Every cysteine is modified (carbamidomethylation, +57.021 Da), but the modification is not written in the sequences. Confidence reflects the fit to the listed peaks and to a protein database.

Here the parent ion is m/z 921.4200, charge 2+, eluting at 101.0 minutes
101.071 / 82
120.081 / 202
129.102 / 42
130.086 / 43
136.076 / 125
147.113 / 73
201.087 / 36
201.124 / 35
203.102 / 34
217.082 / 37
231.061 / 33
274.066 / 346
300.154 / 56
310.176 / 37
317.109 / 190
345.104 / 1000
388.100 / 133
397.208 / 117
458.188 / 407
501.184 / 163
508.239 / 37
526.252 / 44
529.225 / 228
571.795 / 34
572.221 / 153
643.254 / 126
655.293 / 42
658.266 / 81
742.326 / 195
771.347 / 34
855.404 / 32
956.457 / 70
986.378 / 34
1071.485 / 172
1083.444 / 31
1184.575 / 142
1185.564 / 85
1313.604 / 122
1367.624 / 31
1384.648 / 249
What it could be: {"[Carbamyl]-DDAIAELDTLSEESYK": "99%"}
PTMs: carbamylation on the N-terminus
Precursor error: +2.2 ppm
Stretches of unproven order: D1-D2
Assigned peaks:
  345.10 b3
  458.19 b4
  274.07 b2
  1384.65 y12
  529.23 b5
  742.33 y6
  317.11 a3
  1071.49 y9
  1184.58 y10
  136.08 Imm-Y
  1313.60 y11
  397.21 y3
  658.27 b6
  147.11 y1
  956.46 y8
  300.15 int(DAI)
  526.25 y4
  130.09 y1-NH3
  129.10 y1-H2O
  655.29 y5
  508.24 y4-H2O
  310.18 y2
  217.08 int(DT)
  201.09 int(AE)
  201.12 int(LS)
  771.35 b7
  855.40 y7
  1367.62 y12-NH3

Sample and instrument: Derived from Homo sapiens. Conditions of this sample: method: Q Exactive. Peptides were fragmented with HCD.